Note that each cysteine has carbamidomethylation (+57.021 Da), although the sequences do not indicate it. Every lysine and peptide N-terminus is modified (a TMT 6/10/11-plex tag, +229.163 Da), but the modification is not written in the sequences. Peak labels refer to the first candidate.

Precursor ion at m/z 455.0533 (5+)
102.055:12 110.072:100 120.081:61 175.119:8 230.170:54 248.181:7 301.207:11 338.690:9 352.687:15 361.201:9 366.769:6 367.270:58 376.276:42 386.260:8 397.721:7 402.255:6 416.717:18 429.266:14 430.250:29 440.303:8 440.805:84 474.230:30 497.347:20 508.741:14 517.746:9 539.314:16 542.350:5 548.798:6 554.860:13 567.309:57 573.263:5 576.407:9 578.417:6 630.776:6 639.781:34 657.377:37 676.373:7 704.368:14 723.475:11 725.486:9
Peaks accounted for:
mz,ion
376.276,y1 +K
367.270,y2^2 +K
440.805,y3^2 +F
497.347,y4^2 +L
554.860,y5^2 +D
301.207,b1 +A
430.250,b2 +E
567.309,b3 +H
704.368,b4 +H
352.687,b4^2
416.717,b5^2 +Q
474.230,b6^2 +D
517.746,b7^2 +S
639.781,b9^2 +ED
508.741,b7-H2O^2
573.263,b8-H2O^2
630.776,b9-H2O^2
402.255,a2
539.314,a3
676.373,a4
102.055,immonium E
110.072,immonium H
120.081,immonium F
230.170,tag ion
Possible peptides:
* AEHHQDSEDLFKK (secure)
Modifications: only the fixed ones; Molecular formula: C92[13C]12H162N23[15N]3O30; Bonds covered: 12 of 12; Residues the ladder does not order: none

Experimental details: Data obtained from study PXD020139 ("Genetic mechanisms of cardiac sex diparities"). The biological material was derived from Mus musculus. Sample conditions: material: heart; mixed conditions: sexes and strains or genotypes in one TMT set; fraction: 3. Proteins were digested with trypsin. Which instrument and fragmentation? Q Exactive HF and HCD.